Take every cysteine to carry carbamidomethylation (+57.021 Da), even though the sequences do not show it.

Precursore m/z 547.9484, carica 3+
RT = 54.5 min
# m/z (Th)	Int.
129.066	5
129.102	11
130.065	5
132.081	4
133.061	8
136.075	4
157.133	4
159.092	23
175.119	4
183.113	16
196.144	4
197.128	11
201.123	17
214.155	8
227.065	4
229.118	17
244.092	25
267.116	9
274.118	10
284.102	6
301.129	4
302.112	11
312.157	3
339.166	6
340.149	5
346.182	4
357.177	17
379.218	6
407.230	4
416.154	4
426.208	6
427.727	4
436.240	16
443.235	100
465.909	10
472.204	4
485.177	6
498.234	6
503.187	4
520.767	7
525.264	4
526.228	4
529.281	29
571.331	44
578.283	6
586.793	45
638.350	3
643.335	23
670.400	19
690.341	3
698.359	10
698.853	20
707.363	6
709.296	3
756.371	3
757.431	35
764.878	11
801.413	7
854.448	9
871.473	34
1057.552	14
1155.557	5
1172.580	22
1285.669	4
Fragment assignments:
mz,ion
159.09,imm(W)
175.12,y1
201.12,a2
229.12,b2
244.09,int DQ
274.12,int DW-CO
301.13,int WN
302.11,int DW
339.17,b3-H2O
340.15,b3-NH3
346.18,y3
357.18,b3
379.22,y7 2+
416.15,int DWN
426.21,y4-NH3
427.73,y8-NH3 2+
436.24,y8 2+
443.24,y4
472.20,int DQID
503.19,int DWNS
520.77,y9-NH3 2+
529.28,y9 2+
571.33,y5
578.28,y10-NH3 2+
586.79,y10 2+
643.34,y11 2+
670.40,y6
698.36,y12-H2O 2+
698.85,y12-NH3 2+
707.36,y12 2+
756.37,y13-NH3 2+
757.43,y7
764.88,y13 2+
854.45,y8-NH3
871.47,y8
1057.55,y9
1155.56,y10-NH3
1172.58,y10
1285.67,y11
Proposed sequence: LDQIDWNSVKPNGR, confident
PTMs: none; Elemental formula: C71H112N22O23; Calculated mass: 1640.8271 Da; Matched intensity: 81%; Protein's organism: Segatella baroniae; Order not fixed by the main ion series: N12-G13

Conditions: Origin (species): Segatella baroniae B14. Recorded for this sample: strain: B14; material: cells; medium: M2-B. Digestion of the proteins employed trypsin. Acquired on Q Exactive HF with HCD.